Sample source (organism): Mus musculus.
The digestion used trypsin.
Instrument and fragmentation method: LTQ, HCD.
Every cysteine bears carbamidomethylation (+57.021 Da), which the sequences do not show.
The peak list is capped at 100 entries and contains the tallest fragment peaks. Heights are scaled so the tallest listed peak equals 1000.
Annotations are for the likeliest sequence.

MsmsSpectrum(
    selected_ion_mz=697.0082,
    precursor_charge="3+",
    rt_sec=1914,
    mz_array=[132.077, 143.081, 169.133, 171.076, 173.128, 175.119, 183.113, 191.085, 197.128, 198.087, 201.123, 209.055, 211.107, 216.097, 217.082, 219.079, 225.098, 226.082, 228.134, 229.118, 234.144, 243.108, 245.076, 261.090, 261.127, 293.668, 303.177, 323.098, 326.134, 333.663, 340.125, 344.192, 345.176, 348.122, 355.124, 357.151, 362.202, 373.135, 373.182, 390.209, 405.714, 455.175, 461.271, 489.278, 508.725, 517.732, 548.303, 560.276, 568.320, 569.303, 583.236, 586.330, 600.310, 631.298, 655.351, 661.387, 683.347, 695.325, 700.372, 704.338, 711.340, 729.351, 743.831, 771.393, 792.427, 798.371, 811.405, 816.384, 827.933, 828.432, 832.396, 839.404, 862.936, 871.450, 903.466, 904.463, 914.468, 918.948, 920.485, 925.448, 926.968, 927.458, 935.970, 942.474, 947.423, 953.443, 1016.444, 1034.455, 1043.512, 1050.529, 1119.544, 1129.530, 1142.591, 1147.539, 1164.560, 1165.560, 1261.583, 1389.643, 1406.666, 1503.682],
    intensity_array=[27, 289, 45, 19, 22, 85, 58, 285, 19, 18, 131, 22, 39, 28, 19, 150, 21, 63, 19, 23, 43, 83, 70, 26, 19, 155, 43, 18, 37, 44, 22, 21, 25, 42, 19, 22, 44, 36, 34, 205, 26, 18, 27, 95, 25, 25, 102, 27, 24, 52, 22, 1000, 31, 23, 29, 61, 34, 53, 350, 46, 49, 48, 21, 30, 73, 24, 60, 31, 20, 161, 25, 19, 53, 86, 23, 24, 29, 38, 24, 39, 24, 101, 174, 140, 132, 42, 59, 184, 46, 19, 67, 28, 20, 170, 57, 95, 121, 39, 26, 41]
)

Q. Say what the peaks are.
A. 175.119 -> y1 +R, 303.177 -> y2 +Q, 390.209 -> y3 +S, 489.278 -> y4 +V, 586.330 -> y5 +P, 293.668 -> y5++, 700.372 -> y6 +N, 828.432 -> y7 +Q, 942.474 -> y8 +N, 1142.591 -> y10 +SL, 771.393 -> y13++ +RQD, 827.933 -> y14++ +L, 871.450 -> y15++ +S, 935.970 -> y16++ +E, 219.079 -> b2 +SM, 348.122 -> b3 +E, 704.338 -> b6 +SLR, 832.396 -> b7 +Q, 947.423 -> b8 +D, 1034.455 -> b9 +S, 517.732 -> b9++, 1147.539 -> b10 +L, 1261.583 -> b11 +N, 631.298 -> b11++, 1389.643 -> b12 +Q, 695.325 -> b12++, 1503.682 -> b13 +N, 373.182 -> y3-NH3, 568.320 -> y5-H2O, 569.303 -> y5-NH3, 683.347 -> y6-NH3, 811.405 -> y7-NH3, 405.714 -> y7-H2O++, 925.448 -> y8-NH3, 862.936 -> y15-NH3++, 926.968 -> y16-H2O++, 927.458 -> y16-NH3++, 1016.444 -> b9-H2O, 508.725 -> b9-H2O++, 1129.530 -> b10-H2O, 743.831 -> b13-NH3++, 191.085 -> a2, 1119.544 -> a10, 169.133 -> internal PV-CO, 173.128 -> internal SL-CO, 183.113 -> internal SL-H2O, 197.128 -> internal PV, 198.087 -> internal SQ-H2O, 201.123 -> internal SL, 216.097 -> internal SQ, 217.082 -> internal ES, 228.134 -> internal LN, 243.108 -> internal NQ, 261.090 -> internal ME, 357.151 -> internal NQN

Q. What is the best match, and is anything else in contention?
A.
* SMESLRQDSLNQNPVSQR - high

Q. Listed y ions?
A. y1, y2, y3, y4, y5, y6, y7, y8, y10, y13, y14, y15 and y16.

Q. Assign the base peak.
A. m/z 586.330: y5, the last 5 residues (PVSQR), charge 1+.

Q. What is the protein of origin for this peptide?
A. Glutamate receptor ionotropic, NMDA 2A (Grin2a, P35436), residues 1017 to 1034.

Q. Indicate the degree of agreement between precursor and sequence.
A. m/z calculated: 697.0079. Resulting error: +0.5 ppm.